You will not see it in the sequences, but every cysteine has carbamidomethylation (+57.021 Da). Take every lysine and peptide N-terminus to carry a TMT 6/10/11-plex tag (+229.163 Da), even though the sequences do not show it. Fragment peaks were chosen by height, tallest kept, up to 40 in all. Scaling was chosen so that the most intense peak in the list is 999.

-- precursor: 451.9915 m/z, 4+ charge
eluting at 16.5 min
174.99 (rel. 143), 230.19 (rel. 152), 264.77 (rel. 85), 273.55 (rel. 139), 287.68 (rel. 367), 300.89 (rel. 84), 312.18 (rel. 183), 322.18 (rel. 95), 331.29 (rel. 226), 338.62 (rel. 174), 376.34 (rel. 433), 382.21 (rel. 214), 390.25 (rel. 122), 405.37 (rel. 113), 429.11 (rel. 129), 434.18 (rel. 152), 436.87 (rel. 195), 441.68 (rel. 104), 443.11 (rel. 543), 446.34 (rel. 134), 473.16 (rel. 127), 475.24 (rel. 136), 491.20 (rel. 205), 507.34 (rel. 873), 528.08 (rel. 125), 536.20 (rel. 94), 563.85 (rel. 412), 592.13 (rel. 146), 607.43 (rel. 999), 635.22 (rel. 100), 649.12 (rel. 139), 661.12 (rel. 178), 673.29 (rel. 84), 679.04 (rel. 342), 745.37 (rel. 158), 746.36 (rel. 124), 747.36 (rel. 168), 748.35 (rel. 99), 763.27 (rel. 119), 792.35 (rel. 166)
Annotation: 174.99 (y1) | 300.89 (y7+++) | 312.18 (y2) | 338.62 (y8+++) | 376.34 (y9+++) | 382.21 (y6++) | 390.25 (b1) | 405.37 (y10+++) | 473.16 (b2-H2O) | 491.20 (b2) | 507.34 (y8++) | 536.20 (y4) | 563.85 (y9++) | 592.13 (b3) | 607.43 (y10++) | 635.22 (b9++) | 649.12 (y5) | 661.12 (b4-H2O) | 679.04 (b10++ or b4) | 747.36 (b11++) | 763.27 (y6) | 792.35 (b5)
Peptide call: CTTSILHNLSHHR (prob. 99%)
Error: +0.2 ppm; Intensity explained: 64%; Protein's organism: Homo sapiens; Neutral mass: 1803.937 Da; Order taken from the database: S10-H11

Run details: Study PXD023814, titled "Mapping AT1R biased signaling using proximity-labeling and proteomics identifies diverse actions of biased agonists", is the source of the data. Biological source: Homo sapiens. The sample: material: cells (streptavidin-enriched proximity-labeled proteins); genotype: doxycycline-inducible AT1R-APEX overexpression; extract: biotin-streptavidin enrichment; method: TMT multiplexed labeling, Orbitrap. Peptides were produced with trypsin as the protease. Fragmentation = CID. Expect fragment mass errors of up to 0.5 m/z.